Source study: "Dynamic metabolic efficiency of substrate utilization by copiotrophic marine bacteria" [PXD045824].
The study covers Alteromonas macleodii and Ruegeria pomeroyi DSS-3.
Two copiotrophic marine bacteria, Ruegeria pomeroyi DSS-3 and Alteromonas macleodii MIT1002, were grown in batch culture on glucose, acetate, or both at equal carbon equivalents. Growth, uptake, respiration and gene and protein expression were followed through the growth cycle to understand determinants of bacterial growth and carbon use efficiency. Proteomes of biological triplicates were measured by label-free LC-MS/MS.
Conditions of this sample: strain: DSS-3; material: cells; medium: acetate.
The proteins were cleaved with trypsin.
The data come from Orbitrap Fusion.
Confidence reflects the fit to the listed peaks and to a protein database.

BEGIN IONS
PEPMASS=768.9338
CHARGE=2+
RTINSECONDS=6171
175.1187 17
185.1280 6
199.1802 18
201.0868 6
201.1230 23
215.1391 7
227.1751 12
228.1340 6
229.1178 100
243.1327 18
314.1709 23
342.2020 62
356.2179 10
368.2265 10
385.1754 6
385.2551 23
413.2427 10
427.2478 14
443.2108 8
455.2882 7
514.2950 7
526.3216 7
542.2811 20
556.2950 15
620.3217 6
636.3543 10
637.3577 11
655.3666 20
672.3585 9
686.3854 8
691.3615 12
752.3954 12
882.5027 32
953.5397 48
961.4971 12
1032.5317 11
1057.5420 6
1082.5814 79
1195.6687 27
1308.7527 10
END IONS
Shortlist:
  VELIEAIPGTEPIR (prob. 0.99)
Precursor mass error: -1.9 ppm
Source protein: Threonine--tRNA ligase (thrS, Q5LTX8)
Species: Ruegeria pomeroyi
Neutral mass: 1535.853 Da
Order not fixed by the main ion series: V1-E2, I7-T10, P12-I13
What each peak is: 175.1187: y1, 385.2551: y3, 514.2950: y4, 882.5027: y8, 953.5397: y9, 1082.5814: y10, 1195.6687: y11, 1308.7527: y12, 229.1178: b2, 342.2020: b3, 455.2882: b4, 655.3666: b6, 368.2265: y3-17, 752.3954: y7-17, 637.3577: b6-18, 201.1230: a2, 185.1280: int AI, 199.1802: int LI-28, 201.0868: int EA, 215.1391: int EL-28, 227.1751: int LI, 243.1327: int EL, 314.1709: int IEA, 356.2179: int ELI
Further peaks fit a co-eluting peptide: IKQQSNMVQVIAGNVATAEATK (3+, m/z 767.75): 620.3217: y6, 691.3615: y7, 961.4971: y10, 1032.5317: y11, 1057.5420: b9